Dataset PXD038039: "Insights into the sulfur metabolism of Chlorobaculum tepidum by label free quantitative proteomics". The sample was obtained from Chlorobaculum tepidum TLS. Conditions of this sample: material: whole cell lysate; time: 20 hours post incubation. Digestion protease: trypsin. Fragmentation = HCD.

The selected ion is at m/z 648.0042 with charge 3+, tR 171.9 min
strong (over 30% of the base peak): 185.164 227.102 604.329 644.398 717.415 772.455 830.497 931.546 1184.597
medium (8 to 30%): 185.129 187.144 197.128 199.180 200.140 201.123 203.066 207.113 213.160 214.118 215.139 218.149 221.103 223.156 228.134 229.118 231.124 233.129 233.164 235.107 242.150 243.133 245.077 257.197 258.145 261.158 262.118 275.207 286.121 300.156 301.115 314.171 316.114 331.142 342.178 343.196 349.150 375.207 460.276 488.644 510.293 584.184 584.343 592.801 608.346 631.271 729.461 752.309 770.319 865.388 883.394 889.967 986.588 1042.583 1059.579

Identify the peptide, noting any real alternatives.
YPGMFSSLQTIIEEAKK, 0.99

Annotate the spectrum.
- 275.207: y2
- 604.329: y5
- 717.415: y6
- 830.497: y7
- 931.546: y8
- 889.967: y16++
- 770.319: b7
- 883.394: b8
- 257.197: y2-H2O
- 1042.583: y9-NH3
- 752.309: b7-H2O
- 865.388: b8-H2O
- 233.129: a2
- 286.121: internal-PGM
- 343.196: internal-LQT
Probable second peptide in the scan: VNQIGTLTETLQAIELAK, charge 3, m/z 648.03; its peaks: b2 214.118, y2 218.149, b3 342.178, y4 460.276, y6 644.398, y7 772.455, y9 986.588